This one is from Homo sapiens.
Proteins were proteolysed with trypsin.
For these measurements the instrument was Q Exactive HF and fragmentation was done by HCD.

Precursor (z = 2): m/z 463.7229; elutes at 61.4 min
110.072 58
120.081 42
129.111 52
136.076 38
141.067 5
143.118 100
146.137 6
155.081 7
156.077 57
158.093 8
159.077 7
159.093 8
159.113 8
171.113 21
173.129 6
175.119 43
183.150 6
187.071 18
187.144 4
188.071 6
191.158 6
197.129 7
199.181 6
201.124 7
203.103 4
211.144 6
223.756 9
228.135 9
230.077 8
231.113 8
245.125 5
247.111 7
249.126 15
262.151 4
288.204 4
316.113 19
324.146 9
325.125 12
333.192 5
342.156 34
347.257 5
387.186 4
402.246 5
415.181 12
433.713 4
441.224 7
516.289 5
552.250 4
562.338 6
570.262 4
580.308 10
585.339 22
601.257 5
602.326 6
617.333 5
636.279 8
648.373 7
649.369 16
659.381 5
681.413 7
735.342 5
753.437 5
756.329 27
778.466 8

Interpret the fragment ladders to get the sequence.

The precursor at m/z 463.7229, charge 2+, has a neutral mass of 925.431 Da.

y ladder, starting at 19.018 for water plus a proton, read from the C-terminus:
y1 156.077: +137.059 = H
y2 342.156: +186.079 = W
y3 441.224: +99.068 = V
y4 570.262: +129.038 = E
y ion 756.329: +186.067 = a gap consistent with W, or A + D, or E + G
From the last y ion up to MH+: 170.11 = a gap consistent with A + V, or G + L/I

b series, read from the N-terminus, beginning at a proton (1.007):
b2 171.113: +170.106 = a gap consistent with A + V, or G + L/I
b3 228.135: +57.022 = G

Across the two ladders, b 228.135 to the complement of y 570.262: 129.05 = E

Sequence with mass gaps: <gap 170.106>GEEVWH.

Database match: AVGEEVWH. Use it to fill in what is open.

AV accounts for the 170.106 gap (calc. 170.106).
Whole peptide: calculated 925.429 Da, measured 925.431.

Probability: 0.99
Fragment matches: 110.072 imm(H); 143.118 a2; 156.077 y1; 159.093 imm(W); 171.113 b2; 228.135 b3; 316.113 internal-GEE; 324.146 y2-H2O; 342.156 y2; 415.181 internal-VGEE; 441.224 y3; 552.250 y4-H2O; 570.262 y4; 756.329 y6